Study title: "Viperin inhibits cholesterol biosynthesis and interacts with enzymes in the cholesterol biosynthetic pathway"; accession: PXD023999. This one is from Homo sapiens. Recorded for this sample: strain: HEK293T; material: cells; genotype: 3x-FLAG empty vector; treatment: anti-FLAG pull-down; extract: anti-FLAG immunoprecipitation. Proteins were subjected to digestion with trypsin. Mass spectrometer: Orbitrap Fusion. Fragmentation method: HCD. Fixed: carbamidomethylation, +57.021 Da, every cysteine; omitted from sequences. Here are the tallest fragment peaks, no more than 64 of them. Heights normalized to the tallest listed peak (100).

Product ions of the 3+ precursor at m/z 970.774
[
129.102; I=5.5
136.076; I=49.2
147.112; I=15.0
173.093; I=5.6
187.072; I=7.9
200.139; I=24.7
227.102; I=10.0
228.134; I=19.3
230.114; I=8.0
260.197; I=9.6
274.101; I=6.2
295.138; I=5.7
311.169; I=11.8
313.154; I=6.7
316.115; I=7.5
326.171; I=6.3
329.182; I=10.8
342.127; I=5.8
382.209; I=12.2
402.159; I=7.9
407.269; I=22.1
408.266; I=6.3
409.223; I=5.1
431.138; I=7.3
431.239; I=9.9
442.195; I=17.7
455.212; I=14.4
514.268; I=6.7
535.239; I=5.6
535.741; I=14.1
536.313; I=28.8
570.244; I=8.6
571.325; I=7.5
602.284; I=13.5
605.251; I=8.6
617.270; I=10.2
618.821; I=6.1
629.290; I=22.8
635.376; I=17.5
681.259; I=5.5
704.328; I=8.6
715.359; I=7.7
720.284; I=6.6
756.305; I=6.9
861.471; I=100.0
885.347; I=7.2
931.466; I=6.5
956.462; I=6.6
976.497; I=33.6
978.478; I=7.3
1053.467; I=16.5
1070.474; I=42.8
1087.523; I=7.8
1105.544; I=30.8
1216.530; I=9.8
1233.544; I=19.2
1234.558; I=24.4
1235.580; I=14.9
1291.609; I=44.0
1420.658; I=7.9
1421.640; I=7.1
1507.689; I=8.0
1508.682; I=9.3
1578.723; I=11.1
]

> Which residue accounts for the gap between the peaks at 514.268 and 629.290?
The match is aspartate (D): gap 115.022, residue mass 115.027.

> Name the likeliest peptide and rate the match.
NLTANDPSQEYVASEGEEDPEVEFLK [0.99]

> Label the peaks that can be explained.
- y1-H2O, 129.10
- imm(Y), 136.08
- y1, 147.11
- internal-TA, 173.09
- internal-EG, 187.07
- a2, 200.14
- internal-PE, 227.10
- b2, 228.13
- y2, 260.20
- internal-SEG, 274.10
- internal-PSQ-H2O, 295.14
- b3-H2O, 311.17
- internal-PSQ, 313.15
- internal-EGE, 316.12
- internal-PEV, 326.17
- b3, 329.18
- internal-EDP, 342.13
- b4-H2O, 382.21
- y3, 407.27
- internal-GEED, 431.14
- y7++, 431.24
- internal-PSQE, 442.20
- internal-PEVE, 455.21
- b5, 514.27
- y4, 536.31
- internal-PEVEF, 602.28
- b6, 629.29
- y5, 635.38
- internal-PSQEYV, 704.33
- y7, 861.47
- y8, 976.50
- b10-NH3, 1053.47
- b10, 1070.47
- y9-H2O, 1087.52
- y9, 1105.54
- b11-NH3, 1216.53
- b11, 1233.54
- b11 M+1, 1234.56
- y11, 1291.61
- y12, 1420.66
- y13, 1507.69
- y13 M+1, 1508.68
- y14, 1578.72

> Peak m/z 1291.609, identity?
mz=1291.609; ion=y11; description=the last 11 residues (GEEDPEVEFLK), charge 1+

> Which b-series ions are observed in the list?
b2, b3, b5, b6, b10 and b11.